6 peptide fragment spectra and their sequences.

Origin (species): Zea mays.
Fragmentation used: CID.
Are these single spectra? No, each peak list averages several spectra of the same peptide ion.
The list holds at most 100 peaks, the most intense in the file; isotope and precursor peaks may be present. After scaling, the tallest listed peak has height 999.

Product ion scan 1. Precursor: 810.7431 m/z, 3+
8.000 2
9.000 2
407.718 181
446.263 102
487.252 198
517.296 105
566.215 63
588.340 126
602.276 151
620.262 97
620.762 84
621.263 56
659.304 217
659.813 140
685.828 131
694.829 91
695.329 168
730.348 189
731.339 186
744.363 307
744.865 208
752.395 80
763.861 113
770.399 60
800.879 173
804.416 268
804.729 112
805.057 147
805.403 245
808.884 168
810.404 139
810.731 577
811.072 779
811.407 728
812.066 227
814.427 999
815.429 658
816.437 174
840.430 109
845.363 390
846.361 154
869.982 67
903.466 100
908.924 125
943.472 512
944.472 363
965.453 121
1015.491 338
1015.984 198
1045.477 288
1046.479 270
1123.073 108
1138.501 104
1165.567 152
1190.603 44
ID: EDKPSVLANTFDAVEPEAAASLR [0.90]
Calculated mass: 2429.2074 Da
Bonds covered: 8 of 22
Stretches of unproven order: E1-A8, N9-D12, P16-E17, A20-R23
Ions assigned: {"407.718": "y8²⁺", "446.263": "y4", "517.296": "y5", "588.340": "y6", "659.304": "b12²⁺", "659.813": "b12²⁺ M+1", "685.828": "b13-H2O²⁺", "694.829": "b13²⁺", "730.348": "y14-NH3²⁺", "744.363": "b14²⁺", "744.865": "b14²⁺ M+1", "804.729": "parent-H2O³⁺", "805.057": "parent-H2O³⁺ M+1", "805.403": "parent-H2O³⁺ M+2", "808.884": "b15²⁺", "810.731": "parent³⁺", "811.072": "parent³⁺ M+1", "811.407": "parent³⁺ M+2", "814.427": "y8", "815.429": "y8 M+1", "816.437": "y8 M+2", "840.430": "b8", "943.472": "y9", "944.472": "y9 M+1"}

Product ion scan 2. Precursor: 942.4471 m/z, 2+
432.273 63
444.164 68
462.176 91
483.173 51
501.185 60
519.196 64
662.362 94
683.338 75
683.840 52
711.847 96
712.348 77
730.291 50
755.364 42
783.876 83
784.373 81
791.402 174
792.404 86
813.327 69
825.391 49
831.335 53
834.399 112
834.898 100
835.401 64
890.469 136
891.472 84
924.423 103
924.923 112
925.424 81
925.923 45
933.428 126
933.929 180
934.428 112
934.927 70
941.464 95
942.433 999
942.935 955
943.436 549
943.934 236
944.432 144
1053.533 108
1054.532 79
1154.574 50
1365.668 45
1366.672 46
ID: ESTGSGPNTYVETETLAK [0.99]
Calculated mass: 1882.8796 Da
Bonds covered: 11 of 17
Stretches of unproven order: E1-S2, P7-N8, T13-E14, T15-K18
Ions assigned: {"432.273": "y4", "444.164": "b5-H2O", "462.176": "b5", "501.185": "b6-H2O", "519.196": "b6", "662.362": "y6", "683.338": "y12²⁺", "683.840": "y12²⁺ M+1", "711.847": "y13²⁺", "712.348": "y13²⁺ M+1", "730.291": "b8", "755.364": "y14²⁺", "783.876": "y15²⁺", "784.373": "y15²⁺ M+1", "791.402": "y7", "792.404": "y7 M+1", "813.327": "b9-H2O", "825.391": "y16-H2O²⁺", "831.335": "b9", "834.399": "y16²⁺", "834.898": "y16²⁺ M+1", "835.401": "y16²⁺ M+2", "890.469": "y8", "891.472": "y8 M+1", "933.428": "parent-H2O²⁺", "933.929": "parent-H2O²⁺ M+1", "934.428": "parent-H2O²⁺ M+2", "934.927": "parent-H2O²⁺ M+3", "942.433": "parent²⁺", "942.935": "parent²⁺ M+1", "943.436": "parent²⁺ M+2", "943.934": "parent²⁺ M+3", "1053.533": "y9", "1054.532": "y9 M+1", "1154.574": "y10", "1365.668": "y12", "1366.672": "y12 M+1"}

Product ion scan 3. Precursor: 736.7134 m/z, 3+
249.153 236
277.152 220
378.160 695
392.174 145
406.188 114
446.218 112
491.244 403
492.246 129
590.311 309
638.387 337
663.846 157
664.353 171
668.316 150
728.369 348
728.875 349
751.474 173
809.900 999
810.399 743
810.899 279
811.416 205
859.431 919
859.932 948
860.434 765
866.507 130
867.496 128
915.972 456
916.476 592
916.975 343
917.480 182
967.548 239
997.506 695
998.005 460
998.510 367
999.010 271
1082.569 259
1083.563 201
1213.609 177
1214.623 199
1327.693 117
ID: DVYLVYELMDTDLHQIIK [0.99]
Calculated mass: 2207.1184 Da
Bonds covered: 12 of 17
Stretches of unproven order: D1-V2, H14-K18
Ions assigned: {"249.153": "YL-CO internal", "277.152": "YL internal", "378.160": "b3", "392.174": "VYE internal", "406.188": "YEL internal", "491.244": "b4", "492.246": "b4 M+1", "590.311": "b5", "638.387": "y5", "663.846": "y11²⁺", "664.353": "y11²⁺ M+1", "728.369": "y12²⁺", "728.875": "y12²⁺ M+1", "751.474": "y6", "809.900": "y13²⁺", "810.399": "y13²⁺ M+1", "810.899": "y13²⁺ M+2", "859.431": "y14²⁺", "859.932": "y14²⁺ M+1", "860.434": "y14²⁺ M+2", "866.507": "y7", "867.496": "y7 M+1", "915.972": "y15²⁺", "916.476": "y15²⁺ M+1", "916.975": "y15²⁺ M+2", "917.480": "y15²⁺ M+3", "967.548": "y8", "997.506": "y16²⁺", "998.005": "y16²⁺ M+1", "998.510": "y16²⁺ M+2", "999.010": "y16²⁺ M+3", "1082.569": "y9", "1083.563": "y9 M+1", "1213.609": "y10", "1214.623": "y10 M+1"}

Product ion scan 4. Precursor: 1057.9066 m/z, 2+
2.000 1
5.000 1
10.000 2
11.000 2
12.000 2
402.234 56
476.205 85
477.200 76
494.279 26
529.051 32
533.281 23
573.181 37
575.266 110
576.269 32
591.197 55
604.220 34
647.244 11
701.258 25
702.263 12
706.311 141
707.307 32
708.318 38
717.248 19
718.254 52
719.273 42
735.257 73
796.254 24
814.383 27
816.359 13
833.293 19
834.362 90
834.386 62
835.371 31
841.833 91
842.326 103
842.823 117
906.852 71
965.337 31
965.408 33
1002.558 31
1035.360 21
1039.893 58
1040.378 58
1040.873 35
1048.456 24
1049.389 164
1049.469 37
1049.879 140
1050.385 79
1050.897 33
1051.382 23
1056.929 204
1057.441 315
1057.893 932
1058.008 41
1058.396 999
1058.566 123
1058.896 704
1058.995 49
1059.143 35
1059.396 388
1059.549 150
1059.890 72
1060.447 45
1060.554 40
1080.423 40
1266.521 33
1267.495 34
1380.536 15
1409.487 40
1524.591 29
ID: GDMEGTGSNGEDMQMVDDAR [0.99]
Calculated mass: 2113.7987 Da
Bonds covered: 9 of 19
Stretches of unproven order: G1-E4, G5-T6, G7-S8, N9-E11, D17-R20
Ions assigned: {"476.205": "y4", "573.181": "b6-H2O", "575.266": "y5", "576.269": "y5 M+1", "591.197": "b6", "706.311": "y6", "707.307": "y6 M+1", "717.248": "b8-H2O", "735.257": "b8", "816.359": "y7-H2O", "834.362": "y7", "835.371": "y7 M+1", "841.833": "y16²⁺", "842.326": "y16²⁺ M+1", "842.823": "y16²⁺ M+2", "965.408": "y8", "1035.360": "b11", "1049.389": "parent-NH3²⁺", "1049.879": "parent-NH3²⁺ M+1", "1050.385": "parent-NH3²⁺ M+2", "1050.897": "parent-NH3²⁺ M+3", "1057.893": "parent²⁺", "1058.396": "parent²⁺ M+1", "1058.896": "parent²⁺ M+2", "1059.396": "parent²⁺ M+3", "1080.423": "y9", "1380.536": "y12", "1409.487": "b14", "1524.591": "y14"}

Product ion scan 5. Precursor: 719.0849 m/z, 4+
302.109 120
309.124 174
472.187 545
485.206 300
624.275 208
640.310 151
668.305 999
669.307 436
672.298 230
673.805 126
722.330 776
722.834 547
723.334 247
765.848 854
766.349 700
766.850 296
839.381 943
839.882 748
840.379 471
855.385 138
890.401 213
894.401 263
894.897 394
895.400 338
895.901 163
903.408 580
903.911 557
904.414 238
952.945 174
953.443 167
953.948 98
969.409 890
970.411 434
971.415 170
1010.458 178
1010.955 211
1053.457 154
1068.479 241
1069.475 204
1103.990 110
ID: GHNYPVWDVQFSPVGHYFASASHDR [0.99]
Calculated mass: 2872.3106 Da
Bonds covered: 14 of 24
Stretches of unproven order: G1-N3, P5-V6, G15-H16, F18-A19, S20-R25
Ions assigned: {"302.109": "WD internal", "309.124": "b3", "472.187": "b4", "485.206": "b8²⁺", "624.275": "y11²⁺", "640.310": "a6", "668.305": "b6", "669.307": "b6 M+1", "672.298": "y6", "673.805": "y12²⁺", "722.330": "y13²⁺", "722.834": "y13²⁺ M+1", "723.334": "y13²⁺ M+2", "765.848": "y14²⁺", "766.349": "y14²⁺ M+1", "766.850": "y14²⁺ M+2", "839.381": "y15²⁺", "839.882": "y15²⁺ M+1", "840.379": "y15²⁺ M+2", "890.401": "y8", "894.401": "y16-H2O²⁺", "894.897": "y16-NH3²⁺", "895.400": "y16-NH3²⁺ M+1", "895.901": "y16-NH3²⁺ M+2", "903.408": "y16²⁺", "903.911": "y16²⁺ M+1", "904.414": "y16²⁺ M+2", "952.945": "y17²⁺", "953.443": "y17²⁺ M+1", "953.948": "y17²⁺ M+2", "969.409": "b8", "970.411": "b8 M+1", "971.415": "b8 M+2", "1010.458": "y18²⁺", "1010.955": "y18²⁺ M+1", "1053.457": "y9", "1068.479": "b9", "1069.475": "b9 M+1"}

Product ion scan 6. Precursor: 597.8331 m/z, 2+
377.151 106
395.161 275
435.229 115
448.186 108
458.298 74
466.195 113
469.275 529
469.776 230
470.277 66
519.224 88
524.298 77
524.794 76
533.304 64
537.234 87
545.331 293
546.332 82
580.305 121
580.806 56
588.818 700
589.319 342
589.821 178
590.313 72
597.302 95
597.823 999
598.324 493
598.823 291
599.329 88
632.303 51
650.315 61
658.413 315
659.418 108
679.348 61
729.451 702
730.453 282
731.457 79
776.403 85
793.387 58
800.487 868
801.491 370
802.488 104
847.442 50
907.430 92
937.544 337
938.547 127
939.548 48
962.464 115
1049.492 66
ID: EQHAAISALVR [0.99]
Calculated mass: 1193.6517 Da
Bonds covered: 7 of 10
Stretches of unproven order: A8-R11
Ions assigned: {"377.151": "b3-H2O", "395.161": "b3", "448.186": "b4-H2O", "458.298": "y4", "466.195": "b4", "469.275": "y9²⁺", "469.776": "y9²⁺ M+1", "470.277": "y9²⁺ M+2", "519.224": "b5-H2O", "524.298": "y10-H2O²⁺", "524.794": "y10-H2O²⁺ M+1", "533.304": "y10²⁺", "537.234": "b5", "545.331": "y5", "546.332": "y5 M+1", "588.818": "parent-H2O²⁺", "589.319": "parent-H2O²⁺ M+1", "589.821": "parent-H2O²⁺ M+2", "590.313": "parent-H2O²⁺ M+3", "597.823": "parent²⁺", "598.324": "parent²⁺ M+1", "598.823": "parent²⁺ M+2", "599.329": "parent²⁺ M+3", "632.303": "b6-H2O", "650.315": "b6", "658.413": "y6", "659.418": "y6 M+1", "729.451": "y7", "730.453": "y7 M+1", "731.457": "y7 M+2", "800.487": "y8", "801.491": "y8 M+1", "802.488": "y8 M+2", "937.544": "y9", "938.547": "y9 M+1", "939.548": "y9 M+2"}